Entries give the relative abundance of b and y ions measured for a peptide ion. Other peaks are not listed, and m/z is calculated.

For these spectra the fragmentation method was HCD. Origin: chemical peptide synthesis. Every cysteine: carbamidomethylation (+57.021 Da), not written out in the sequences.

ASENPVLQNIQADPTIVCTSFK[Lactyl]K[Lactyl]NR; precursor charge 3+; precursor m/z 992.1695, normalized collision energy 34
159.076 = 13 [b2]
175.119 = 94 [y1]
289.162 = 35 [y2]
402.162 = 39 [b4]
489.278 = 55 [y3]
499.215 = 20 [b5]
598.283 = 26 [b6]
689.394 = 60 [y4]
711.367 = 15 [b7]
836.462 = 71 [y5]
839.426 = 16 [b8]
923.495 = 100 [y6]
953.469 = 25 [b9]
1024.542 = 95 [y7]
1066.553 = 25 [b10]
1194.611 = 19 [b11]
1265.648 = 26 [b12]
1380.675 = 27 [b13]

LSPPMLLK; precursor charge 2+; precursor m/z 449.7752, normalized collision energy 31
147.113 = 20 [y1]
201.123 = 39 [b2]
260.197 = 5 [y2]
298.176 = 1 [b3]
301.191 = 6 [y5++]
349.717 = 100 [y6++]
373.281 = 5 [y3]
393.233 = 6 [y7++]
395.229 = 1 [b4]
504.321 = 3 [y4]
526.269 = 1 [b5]
601.374 = 38 [y5]
639.353 = 3 [b6]
698.427 = 83 [y6]
785.459 = 9 [y7]

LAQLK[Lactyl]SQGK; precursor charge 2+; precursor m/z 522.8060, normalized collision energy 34
147.113 = 16 [y1]
185.128 = 43 [b2]
204.134 = 28 [y2]
310.174 = 7 [y5++]
313.187 = 45 [b3]
332.193 = 16 [y3]
366.716 = 4 [y6++]
419.225 = 94 [y4]
426.271 = 5 [b4]
430.745 = 7 [y7++]
466.264 = 5 [y8++]
619.341 = 99 [y5]
626.387 = 3 [b5]
732.425 = 100 [y6]
860.484 = 56 [y7]
931.521 = 58 [y8]

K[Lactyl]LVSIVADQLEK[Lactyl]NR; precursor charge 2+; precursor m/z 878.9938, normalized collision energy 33
175.119 = 46 [y1]
289.162 = 7 [y2]
314.207 = 50 [b2]
413.276 = 55 [b3]
489.278 = 17 [y3]
500.308 = 11 [b4]
572.801 = 2 [y9++]
613.392 = 3 [b5]
618.321 = 13 [y4]
712.460 = 3 [b6]
731.405 = 10 [y5]
859.463 = 33 [y6]
974.490 = 31 [y7]
1045.527 = 76 [y8]
1144.596 = 100 [y9]
1257.680 = 30 [y10]
1344.712 = 90 [y11]
1443.780 = 59 [y12]
1556.864 = 5 [y13]

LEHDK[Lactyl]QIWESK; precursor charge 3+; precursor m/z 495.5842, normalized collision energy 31
147.113 = 55 [y1]
234.145 = 74 [y2]
243.134 = 35 [b2]
275.137 = 11 [y4++]
331.679 = 10 [y5++]
348.172 = 17 [b5++]
363.187 = 22 [y3]
380.193 = 6 [b3]
412.201 = 34 [b6++]
468.743 = 2 [b7++]
549.267 = 100 [y4]
553.280 = 3 [y8++]
621.809 = 2 [y9++]
626.304 = 2 [b9++]
662.351 = 31 [y5]
669.820 = 4 [b10++]
695.336 = 36 [b5]
790.409 = 13 [y6]
823.394 = 49 [b6]
936.479 = 10 [b7]
990.525 = 4 [y7]

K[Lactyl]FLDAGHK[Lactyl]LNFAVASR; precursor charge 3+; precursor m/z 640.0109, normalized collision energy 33
175.119 = 54 [y1]
262.151 = 10 [y2]
333.188 = 32 [y3]
348.192 = 48 [b2]
421.214 = 7 [b7++]
432.257 = 33 [y4]
461.276 = 22 [b3]
503.294 = 47 [y5]
521.272 = 21 [b8++]
576.303 = 5 [b4]
607.836 = 45 [y10++]
634.835 = 10 [b10++]
636.346 = 19 [y11++]
650.362 = 36 [y6]
671.865 = 53 [y12++]
708.370 = 23 [b11++]
729.378 = 42 [y13++]
764.405 = 90 [y7]
785.920 = 85 [y14++]
841.420 = 32 [b7]
859.455 = 48 [y15++]
877.489 = 100 [y8]
1041.536 = 10 [b8]
1077.605 = 75 [y9]
1154.620 = 5 [b9]
1214.664 = 14 [y10]
1268.663 = 8 [b10]
1271.686 = 11 [y11]

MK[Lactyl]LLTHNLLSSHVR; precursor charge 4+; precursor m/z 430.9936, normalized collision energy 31
175.119 = 81 [y1]
206.127 = 25 [y3++]
249.643 = 13 [y4++]
266.151 = 2 [b6+++]
271.164 = 8 [y7+++]
274.187 = 65 [y2]
293.159 = 18 [y5++]
304.165 = 10 [b7+++]
332.164 = 29 [b2]
349.701 = 14 [y6++]
354.865 = 27 [y9+++]
388.548 = 19 [y10+++]
406.243 = 13 [y7++]
411.246 = 39 [y3]
426.242 = 7 [y11+++]
445.248 = 28 [b3]
455.744 = 39 [b7++]
463.937 = 18 [y12+++]
498.278 = 31 [y4]
512.286 = 32 [b8++]
516.285 = 2 [b13+++]
530.642 = 34 [y13+++]
531.794 = 46 [y9++]
558.332 = 3 [b4]
568.828 = 3 [b9++]
582.318 = 55 [y10++]
585.310 = 100 [y5]
638.860 = 23 [y11++]
659.380 = 3 [b5]
695.402 = 5 [y12++]
698.394 = 29 [y6]
811.478 = 18 [y7]
910.482 = 1 [b7]
925.521 = 10 [y8]
1062.580 = 2 [y9]

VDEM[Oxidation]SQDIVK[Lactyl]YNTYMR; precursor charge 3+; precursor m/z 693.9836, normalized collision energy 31
175.119 = 54 [y1]
215.103 = 14 [b2]
306.159 = 8 [y2]
424.192 = 1 [y6++]
469.223 = 14 [y3]
491.181 = 13 [b4]
524.250 = 15 [y7++]
570.270 = 29 [y4]
573.784 = 8 [y8++]
578.213 = 7 [b5]
617.287 = 1 [b10++]
684.313 = 65 [y5]
706.271 = 5 [b6]
806.364 = 5 [b13++]
821.298 = 52 [b7]
847.377 = 100 [y6]
934.382 = 14 [b8]
1033.451 = 14 [b9]
1047.493 = 69 [y7]
1146.561 = 16 [y8]
1233.567 = 2 [b10]
1374.672 = 1 [y10]

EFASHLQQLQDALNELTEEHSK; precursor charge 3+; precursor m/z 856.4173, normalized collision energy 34
147.113 = 9 [y1]
234.145 = 18 [y2]
277.118 = 13 [b2]
371.204 = 55 [y3]
407.198 = 4 [b7++]
471.227 = 14 [b8++]
500.246 = 27 [y4]
527.769 = 10 [b9++]
543.757 = 7 [y9++]
572.246 = 15 [b5]
591.799 = 7 [b10++]
600.299 = 5 [y10++]
629.289 = 25 [y5]
649.312 = 26 [b11++]
684.831 = 10 [b12++]
685.330 = 33 [b6]
730.337 = 70 [y6]
813.389 = 43 [b7]
843.421 = 47 [y7]
862.916 = 8 [b15++]
941.448 = 59 [b8]
972.463 = 42 [y8]
1054.532 = 47 [b9]
1086.506 = 100 [y9]
1182.590 = 17 [b10]
1199.590 = 32 [y10]
1270.627 = 13 [y11]
1297.617 = 14 [b11]
1368.654 = 40 [b12]
1385.654 = 27 [y12]
1481.738 = 5 [b13]
1513.713 = 7 [y13]

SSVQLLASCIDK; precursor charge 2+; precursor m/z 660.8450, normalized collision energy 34
147.113 = 11 [y1]
175.071 = 13 [b2]
262.140 = 19 [y2]
274.140 = 15 [b3]
375.224 = 15 [y3]
402.198 = 16 [b4]
515.282 = 20 [b5]
535.254 = 20 [y4]
622.286 = 49 [y5]
693.324 = 87 [y6]
806.408 = 100 [y7]
919.492 = 77 [y8]
1047.550 = 35 [y9]
1146.619 = 5 [y10]